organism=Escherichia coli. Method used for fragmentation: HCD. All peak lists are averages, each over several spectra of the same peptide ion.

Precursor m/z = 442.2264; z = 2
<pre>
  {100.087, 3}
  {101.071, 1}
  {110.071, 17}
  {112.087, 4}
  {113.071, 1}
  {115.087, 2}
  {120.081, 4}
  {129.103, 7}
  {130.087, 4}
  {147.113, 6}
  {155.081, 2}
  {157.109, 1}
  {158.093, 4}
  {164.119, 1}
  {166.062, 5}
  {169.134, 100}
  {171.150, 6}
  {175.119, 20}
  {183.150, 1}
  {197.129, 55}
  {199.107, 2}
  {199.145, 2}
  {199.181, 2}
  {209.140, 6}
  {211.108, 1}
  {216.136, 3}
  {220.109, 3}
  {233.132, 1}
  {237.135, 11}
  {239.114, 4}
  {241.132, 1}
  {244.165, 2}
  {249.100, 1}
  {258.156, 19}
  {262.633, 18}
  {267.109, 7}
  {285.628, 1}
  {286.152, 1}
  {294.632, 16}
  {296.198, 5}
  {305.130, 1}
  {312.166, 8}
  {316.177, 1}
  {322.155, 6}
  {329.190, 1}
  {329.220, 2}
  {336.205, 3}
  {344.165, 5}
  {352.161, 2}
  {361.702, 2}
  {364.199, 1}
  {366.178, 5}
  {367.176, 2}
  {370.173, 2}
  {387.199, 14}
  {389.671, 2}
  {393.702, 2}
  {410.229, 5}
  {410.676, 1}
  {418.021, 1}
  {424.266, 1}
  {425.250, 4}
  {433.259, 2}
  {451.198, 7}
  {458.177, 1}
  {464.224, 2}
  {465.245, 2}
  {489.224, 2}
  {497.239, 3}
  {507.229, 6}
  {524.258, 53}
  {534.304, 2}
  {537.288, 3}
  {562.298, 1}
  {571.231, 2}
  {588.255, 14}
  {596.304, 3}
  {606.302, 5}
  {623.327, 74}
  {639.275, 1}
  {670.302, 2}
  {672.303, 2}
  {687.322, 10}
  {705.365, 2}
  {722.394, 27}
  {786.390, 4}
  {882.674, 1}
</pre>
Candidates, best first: {"PVVHEM[Oxidation]R": "99%"}
Modifications: oxidation on M6
Chemical formula: C37H62N12O11S
Share of listed intensity explained: 84%
Bond coverage: 6 of 6
Protein match: Xaa-Pro aminopeptidase (pepP, P15034)
Assignments: imm(H) 110.071, imm(R-17) 112.087, y1-18 157.109, y1-17 158.093, a2 169.134, VV-28 internal 171.150, y1 175.119, b2 197.129, VV internal 199.145, VH-28 internal 209.140, VH internal 237.135, HE-28 internal 239.114, HE-18 internal 249.100, y2-64 258.156, y4-64^2 262.633, HE internal 267.109, y4-18^2 285.628, y4^2 294.632, b3 296.198, y2-17 305.130, y5-64^2 312.166, y2 322.155, VVH internal 336.205, y5^2 344.165, y6-64^2 361.702, VHE internal 366.178, VHE internal isotope 367.176, y3-64 387.199, y6^2 393.702, precursor-64^2 410.229, b4 433.259, y3 451.198, VVHE internal 465.245, y4-64 524.258, a5 534.304, b5 562.298, y4-17 571.231, y4 588.255, y5-64 623.327, y5-17 670.302, y5 687.322, y6-64 722.394, y6 786.390